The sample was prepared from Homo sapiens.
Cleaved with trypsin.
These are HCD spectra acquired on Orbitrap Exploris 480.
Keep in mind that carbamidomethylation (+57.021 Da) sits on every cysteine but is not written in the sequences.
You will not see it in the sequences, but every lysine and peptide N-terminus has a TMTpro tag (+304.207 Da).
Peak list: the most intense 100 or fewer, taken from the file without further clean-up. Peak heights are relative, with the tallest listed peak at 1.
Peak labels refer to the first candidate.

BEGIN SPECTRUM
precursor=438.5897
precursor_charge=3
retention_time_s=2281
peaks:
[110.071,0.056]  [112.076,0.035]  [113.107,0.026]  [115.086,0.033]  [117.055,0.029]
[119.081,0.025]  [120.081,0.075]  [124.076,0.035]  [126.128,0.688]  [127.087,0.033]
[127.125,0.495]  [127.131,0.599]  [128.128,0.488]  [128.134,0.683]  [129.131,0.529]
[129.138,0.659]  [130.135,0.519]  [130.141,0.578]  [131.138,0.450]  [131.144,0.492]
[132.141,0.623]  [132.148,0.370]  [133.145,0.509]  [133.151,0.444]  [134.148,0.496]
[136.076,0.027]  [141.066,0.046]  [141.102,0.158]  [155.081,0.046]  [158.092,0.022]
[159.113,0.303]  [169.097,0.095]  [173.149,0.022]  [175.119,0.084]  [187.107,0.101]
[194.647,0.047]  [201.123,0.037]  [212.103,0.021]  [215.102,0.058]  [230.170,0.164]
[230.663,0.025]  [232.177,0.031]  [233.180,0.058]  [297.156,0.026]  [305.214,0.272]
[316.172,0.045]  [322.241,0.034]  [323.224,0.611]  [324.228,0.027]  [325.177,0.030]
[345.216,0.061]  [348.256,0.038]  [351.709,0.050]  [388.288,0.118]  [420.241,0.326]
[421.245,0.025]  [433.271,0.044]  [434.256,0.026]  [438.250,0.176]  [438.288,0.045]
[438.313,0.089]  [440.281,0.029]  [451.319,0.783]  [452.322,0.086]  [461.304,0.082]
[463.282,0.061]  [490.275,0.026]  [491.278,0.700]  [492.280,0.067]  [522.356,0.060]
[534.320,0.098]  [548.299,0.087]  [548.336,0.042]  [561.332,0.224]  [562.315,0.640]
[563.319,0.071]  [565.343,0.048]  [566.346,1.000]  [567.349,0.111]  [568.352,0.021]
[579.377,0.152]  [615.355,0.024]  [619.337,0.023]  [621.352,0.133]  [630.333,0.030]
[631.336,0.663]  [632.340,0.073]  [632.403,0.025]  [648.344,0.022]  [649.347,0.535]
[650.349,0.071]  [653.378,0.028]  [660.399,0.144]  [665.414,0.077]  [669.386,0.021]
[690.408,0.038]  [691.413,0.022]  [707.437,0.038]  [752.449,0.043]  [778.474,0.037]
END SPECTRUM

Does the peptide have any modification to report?
No, there is none to report.

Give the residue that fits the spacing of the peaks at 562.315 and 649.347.
Gap: 87.032 | Match: serine (S) | Residue mass: 87.032

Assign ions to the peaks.
y(1) (451.319), y(2) (566.346), y(3) (665.414), y(4) (752.449), b(1) (420.241), b(2) (491.278), b(3) (562.315), b(4) (649.347), y(2)-H2O (548.336), b(4)-H2O (631.336), a(2) (463.282), a(3) (534.320), a(4) (621.352), internal-SV-CO (159.113), internal-SV-H2O (169.097), internal-SV (187.107), internal-VD (215.102), intact tag (305.214), reporter ion (126.128), reporter ion (127.125), reporter ion (127.131), reporter ion (128.128), reporter ion (128.134), reporter ion (129.131), reporter ion (129.138), reporter ion (130.135), reporter ion (130.141), reporter ion (131.138), reporter ion (131.144), reporter ion (132.141), reporter ion (132.148), reporter ion (133.145), reporter ion (133.151), reporter ion (134.148), b(1) M+1 (421.245), y(1) M+1 (452.322), b(2) M+1 (492.280), b(3) M+1 (563.319), y(2) M+1 (567.349), y(2) M+2 (568.352), b(4)-H2O M+1 (632.340), b(4) M+1 (650.349)

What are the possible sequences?
- DAASVDK | very high

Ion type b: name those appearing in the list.
b1, b2, b3 and b4.

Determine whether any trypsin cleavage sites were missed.
No missed cleavages.